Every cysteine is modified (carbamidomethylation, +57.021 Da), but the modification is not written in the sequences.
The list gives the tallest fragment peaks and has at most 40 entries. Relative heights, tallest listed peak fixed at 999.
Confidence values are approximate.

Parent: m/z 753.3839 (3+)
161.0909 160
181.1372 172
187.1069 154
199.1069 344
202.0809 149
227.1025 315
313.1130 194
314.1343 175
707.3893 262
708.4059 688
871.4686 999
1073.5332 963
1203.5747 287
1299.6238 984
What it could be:
* VSVNPSYLVPESDYTNNVVR(+6.02)	0.90
Mass error: -1.0 ppm
Intensity explained: 82%
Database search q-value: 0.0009
Stretches of unproven order: V1-S2, V3-V9, P10-E11, S12-D13, T15-V19
Labelled peaks: 871.4686 y7, 1299.6238 y11, 1073.5332 y9, 708.4059 y6, 199.1069 internal-PE-CO, 227.1025 internal-PE, 314.1343 internal-PES, 181.1372 y1, 187.1069 b2

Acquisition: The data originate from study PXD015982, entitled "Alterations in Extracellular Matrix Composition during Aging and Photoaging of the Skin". Material from Homo sapiens was analysed. The proteins underwent trypsin digestion. The instrument used was LTQ Orbitrap Velos.